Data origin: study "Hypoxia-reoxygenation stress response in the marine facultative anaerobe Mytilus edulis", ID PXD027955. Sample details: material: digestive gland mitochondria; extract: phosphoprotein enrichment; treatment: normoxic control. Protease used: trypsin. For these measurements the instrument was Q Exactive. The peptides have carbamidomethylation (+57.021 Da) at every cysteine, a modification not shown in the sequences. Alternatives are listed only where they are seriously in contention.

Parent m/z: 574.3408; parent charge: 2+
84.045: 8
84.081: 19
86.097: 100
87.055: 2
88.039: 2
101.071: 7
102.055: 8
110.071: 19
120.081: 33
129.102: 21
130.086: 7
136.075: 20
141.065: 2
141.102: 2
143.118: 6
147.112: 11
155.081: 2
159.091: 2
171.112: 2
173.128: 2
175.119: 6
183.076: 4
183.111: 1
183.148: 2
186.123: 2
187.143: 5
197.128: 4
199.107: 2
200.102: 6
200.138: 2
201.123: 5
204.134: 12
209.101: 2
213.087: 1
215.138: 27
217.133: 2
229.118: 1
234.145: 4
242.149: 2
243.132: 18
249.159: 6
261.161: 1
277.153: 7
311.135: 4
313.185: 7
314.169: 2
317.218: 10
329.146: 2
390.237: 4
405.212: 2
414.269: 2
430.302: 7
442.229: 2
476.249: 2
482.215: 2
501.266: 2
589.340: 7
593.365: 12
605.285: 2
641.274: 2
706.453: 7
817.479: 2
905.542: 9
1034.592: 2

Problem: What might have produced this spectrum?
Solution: IEAQIYLLGK
Probability: 0.99
Alternative assignments: n/a

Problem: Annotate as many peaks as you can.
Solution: 84.045 immonium E-18; 84.081 immonium K-17; 86.097 immonium L/I; 101.071 immonium Q; 102.055 immonium E; 129.102 y1-18; 130.086 y1-17; 136.075 immonium Y; 143.118 int(LG-28); 147.112 y1; 171.112 int(LG); 186.123 y2-18; 200.102 int(AQ); 204.134 y2; 215.138 a2; 242.149 int(QI); 243.132 b2; 249.159 int(IY-28); 277.153 int(IY); 311.135 int(EAQ-18); 313.185 int(AQI); 314.169 b3; 317.218 y3; 329.146 int(EAQ); 390.237 int(IYL); 405.212 int(QIY); 430.302 y4; 442.229 b4; 476.249 int(AQIY); 593.365 y5; 706.453 y6; 817.479 y7-17; 905.542 y8; 1034.592 y9